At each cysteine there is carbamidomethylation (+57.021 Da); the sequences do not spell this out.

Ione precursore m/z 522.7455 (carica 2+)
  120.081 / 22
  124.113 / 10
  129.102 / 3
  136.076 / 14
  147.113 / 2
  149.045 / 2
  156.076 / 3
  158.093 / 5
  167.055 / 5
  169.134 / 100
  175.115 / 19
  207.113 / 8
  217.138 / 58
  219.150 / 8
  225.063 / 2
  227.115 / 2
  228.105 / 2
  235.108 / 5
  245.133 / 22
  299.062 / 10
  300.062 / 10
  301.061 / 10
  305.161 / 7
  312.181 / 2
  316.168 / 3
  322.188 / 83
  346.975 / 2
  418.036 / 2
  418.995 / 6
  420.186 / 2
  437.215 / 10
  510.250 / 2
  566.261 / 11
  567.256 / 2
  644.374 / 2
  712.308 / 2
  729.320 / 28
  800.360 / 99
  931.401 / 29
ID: LMAYEDFR (99%)
Mods: none
Error: +1.8 ppm
Explained intensity: 66%
Taxon: Brucella abortus
Neutral mass: 1043.476 Da
Stretches of unproven order: F7-R8
Fragment ions: {"y2": 322.188, "y3": 437.215, "y4": 566.261, "y5": 729.320, "y6": 800.360, "y7": 931.401, "b2": 245.133, "b3": 316.168, "y1-NH3": 158.093, "y2-NH3": 305.161, "y3-NH3": 420.186, "a2": 217.138, "internal AY-CO": 207.113, "internal AY": 235.108, "Imm-F": 120.081, "Imm-Y": 136.076}

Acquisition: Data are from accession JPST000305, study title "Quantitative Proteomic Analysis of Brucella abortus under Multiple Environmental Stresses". The biological source of the sample is Brucella abortus. Cells were washed, sonicated in lysis buffer, then proteins were reduced, alkylated and trypsin-digested in solution. Nano-LC C18, 195 min gradient, Q Exactive HF, data-dependent top-15 HCD, label-free quantification with Proteome Discoverer/SEQUEST. Cleaved with trypsin.